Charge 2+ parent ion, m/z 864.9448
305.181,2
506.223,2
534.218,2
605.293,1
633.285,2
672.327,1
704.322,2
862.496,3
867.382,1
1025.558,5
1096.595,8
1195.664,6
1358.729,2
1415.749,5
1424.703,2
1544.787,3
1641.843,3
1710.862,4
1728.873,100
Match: SPEGYVAYSKAATVTGK
Certainty: almost certain
Mods: none
Chemical formula: C77H121N19O26
Precursor mass error: +1.2 ppm
Explained intensity: 97%
Backbone bonds with an ion: 9 of 16
Protein's organism: Bos taurus
Observed mass: 1727.875 Da
Stretches of unproven order: S9-V14, T15-K17
Fragment assignments:
prec 1728.873
y11 1096.595
y12 1195.664
y14 1415.749
y10 1025.558
y15 1544.787
y16 1641.843
y9 862.496
b5 534.218
b6 633.285
y13 1358.729
a5 506.223
y3 305.181
b7 704.322
b14 1424.703
a6 605.293
b8 867.382

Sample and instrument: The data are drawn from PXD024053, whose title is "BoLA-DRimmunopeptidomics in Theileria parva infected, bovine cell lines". Material from Bos taurus was analysed. Immunopeptidomics of Theileria parva-infected bovine lymphocyte cell lines with defined BoLA genotypes, to identify parasite peptides presented by BoLA-I and BoLA-DR as candidate T-cell antigens. These runs hold BoLA-DR (ILA-21) eluted peptides from individual cell lines, split into pooled odd and even HPLC fractions. Cell lysis, BoLA-I depletion then BoLA-DR immunoaffinity capture (ILA-21), acid elution, RP-HPLC fractionation with odd/even pooling; nanoLC-MS/MS on PepMap C18, HCD top20 on Orbitrap Fusion Lumos or Q Exactive HF-X. The experiment did not involve protease digestion of the sample.